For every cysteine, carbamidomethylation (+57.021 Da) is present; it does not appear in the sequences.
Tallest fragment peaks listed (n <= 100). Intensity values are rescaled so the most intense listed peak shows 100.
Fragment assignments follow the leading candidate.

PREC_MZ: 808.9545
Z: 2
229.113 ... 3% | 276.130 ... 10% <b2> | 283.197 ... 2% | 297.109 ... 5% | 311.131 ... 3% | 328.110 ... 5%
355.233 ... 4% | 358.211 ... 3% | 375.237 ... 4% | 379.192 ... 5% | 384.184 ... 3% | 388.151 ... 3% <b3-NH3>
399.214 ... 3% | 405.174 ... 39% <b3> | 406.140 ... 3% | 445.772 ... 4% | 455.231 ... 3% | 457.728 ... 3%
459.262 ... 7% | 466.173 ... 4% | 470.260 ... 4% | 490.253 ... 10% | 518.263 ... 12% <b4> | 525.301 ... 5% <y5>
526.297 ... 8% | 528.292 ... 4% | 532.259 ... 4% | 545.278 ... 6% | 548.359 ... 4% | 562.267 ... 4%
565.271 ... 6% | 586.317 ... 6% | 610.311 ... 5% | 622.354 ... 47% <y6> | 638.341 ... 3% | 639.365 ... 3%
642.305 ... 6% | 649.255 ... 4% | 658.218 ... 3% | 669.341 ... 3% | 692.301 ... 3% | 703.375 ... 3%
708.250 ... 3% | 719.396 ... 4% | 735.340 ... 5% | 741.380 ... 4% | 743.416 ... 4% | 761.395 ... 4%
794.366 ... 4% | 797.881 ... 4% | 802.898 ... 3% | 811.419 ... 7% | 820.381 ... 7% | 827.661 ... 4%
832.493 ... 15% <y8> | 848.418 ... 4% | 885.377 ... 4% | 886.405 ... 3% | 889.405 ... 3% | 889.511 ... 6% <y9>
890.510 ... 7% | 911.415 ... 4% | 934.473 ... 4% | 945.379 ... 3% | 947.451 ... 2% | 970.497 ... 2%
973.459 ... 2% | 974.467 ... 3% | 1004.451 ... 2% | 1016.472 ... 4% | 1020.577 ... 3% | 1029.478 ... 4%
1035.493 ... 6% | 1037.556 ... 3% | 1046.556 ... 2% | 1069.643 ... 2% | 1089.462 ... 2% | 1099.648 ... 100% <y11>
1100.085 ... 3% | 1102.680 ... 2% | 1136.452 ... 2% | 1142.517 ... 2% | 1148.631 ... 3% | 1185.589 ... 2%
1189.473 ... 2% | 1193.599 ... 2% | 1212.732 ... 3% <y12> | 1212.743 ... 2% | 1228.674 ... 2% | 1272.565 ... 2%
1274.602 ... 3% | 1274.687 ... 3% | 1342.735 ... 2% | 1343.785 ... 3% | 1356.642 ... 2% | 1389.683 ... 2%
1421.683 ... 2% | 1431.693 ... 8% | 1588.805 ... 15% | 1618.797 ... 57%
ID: FQEIPLGPLPPPSPK
Probability correct: 99%
Formula: C78H121N17O20
Theoretical neutral mass: 1615.8974 Da
Precursor mass error: -1.8 ppm
Intensity explained: 38%
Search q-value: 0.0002
From protein: Beta-galactosidase-1-like protein (Glb1l, Q8VC60)
Protein positions: 351-365
Precursor neutral mass: 1615.894 Da

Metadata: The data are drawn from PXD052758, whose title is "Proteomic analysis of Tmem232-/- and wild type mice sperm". This sample is of Mus musculus origin. The sample: material: sperm from caudal epididymis; time: 8 weeks old; multiplexed genotypes: Tmem232 knockout and wild type. The digestion used trypsin. Analysis was carried out on timsTOF Pro. Peaks come from MaxQuant's processed lists, in which most multiply charged fragments are given as 1+.